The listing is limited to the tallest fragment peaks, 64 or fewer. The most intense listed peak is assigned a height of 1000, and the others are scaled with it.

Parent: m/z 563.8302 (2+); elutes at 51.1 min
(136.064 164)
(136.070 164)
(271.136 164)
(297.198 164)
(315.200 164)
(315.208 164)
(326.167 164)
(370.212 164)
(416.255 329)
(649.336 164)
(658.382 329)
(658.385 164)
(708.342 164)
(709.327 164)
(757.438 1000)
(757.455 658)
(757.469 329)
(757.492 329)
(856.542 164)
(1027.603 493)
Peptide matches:
1. VGNVVEITPAK [confident]
Modifications: none
Elemental formula: C50H87N13O16
Monoisotopic mass: 1125.6394 Da
Explained intensity: 38%
Bond coverage: 5 of 10
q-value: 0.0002
Source protein: Large ribosomal subunit protein uL3c (CHLRE_48g761197v5, A8JE35)
Species: Chlamydomonas reinhardtii
What each peak is: 315.200: y3 +PAK, 416.255: y4 +T, 658.382: y6 +EI, 757.438: y7 +V, 271.136: b3 +VGN, 370.212: b4 +V

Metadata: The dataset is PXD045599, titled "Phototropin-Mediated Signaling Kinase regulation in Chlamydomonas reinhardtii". Taxonomy: Chlamydomonas reinhardtii. Proteolysis was carried out with trypsin. The data come from TripleTOF 5600.